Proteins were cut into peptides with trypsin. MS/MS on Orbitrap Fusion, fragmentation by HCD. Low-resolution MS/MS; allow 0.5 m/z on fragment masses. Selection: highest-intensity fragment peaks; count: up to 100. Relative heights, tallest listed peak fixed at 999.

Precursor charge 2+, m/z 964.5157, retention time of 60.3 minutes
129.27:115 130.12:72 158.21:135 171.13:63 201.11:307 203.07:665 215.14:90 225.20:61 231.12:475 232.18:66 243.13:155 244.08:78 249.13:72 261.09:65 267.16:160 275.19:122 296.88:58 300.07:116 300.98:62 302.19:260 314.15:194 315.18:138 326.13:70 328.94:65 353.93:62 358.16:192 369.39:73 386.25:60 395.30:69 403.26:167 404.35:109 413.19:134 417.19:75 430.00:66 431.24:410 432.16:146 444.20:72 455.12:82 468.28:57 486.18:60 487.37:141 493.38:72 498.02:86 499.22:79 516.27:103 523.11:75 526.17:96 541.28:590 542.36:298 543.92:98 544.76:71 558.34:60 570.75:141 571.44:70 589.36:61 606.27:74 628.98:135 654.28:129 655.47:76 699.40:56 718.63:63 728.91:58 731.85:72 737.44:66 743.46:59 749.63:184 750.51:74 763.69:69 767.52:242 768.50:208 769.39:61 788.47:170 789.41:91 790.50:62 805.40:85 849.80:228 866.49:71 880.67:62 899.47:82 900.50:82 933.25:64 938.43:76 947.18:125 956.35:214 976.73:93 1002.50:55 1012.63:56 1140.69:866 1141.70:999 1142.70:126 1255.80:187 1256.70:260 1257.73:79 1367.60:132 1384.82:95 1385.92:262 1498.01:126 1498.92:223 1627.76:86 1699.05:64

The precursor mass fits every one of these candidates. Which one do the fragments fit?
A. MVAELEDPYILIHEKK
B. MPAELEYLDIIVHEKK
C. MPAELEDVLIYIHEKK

Option A: MVAELEDPYILIHEKK. Matched b and y ions: 19 for A, 11 for B and 12 for C.

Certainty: 0.99
Peak assignments: 203.07 = a2 | 231.12 = b2 | 275.19 = y2 | 302.19 = b3 | 386.25 = y3-H2O | 403.26 = a4 | 413.19 = b4-H2O | 431.24 = b4 | 432.16 = b4 13C | 516.27 = a5 | 526.17 = b5-H2O | 541.28 = y4 | 749.63 = y12++ | 767.52 = y6 | 788.47 = b7 | 789.41 = b7 13C | 849.80 = y14++ | 880.67 = y7 | 1140.69 = y9 | 1255.80 = y10 | 1256.70 = b11-H2O | 1257.73 = b11-H2O 13C | 1384.82 = y11 | 1498.01 = y12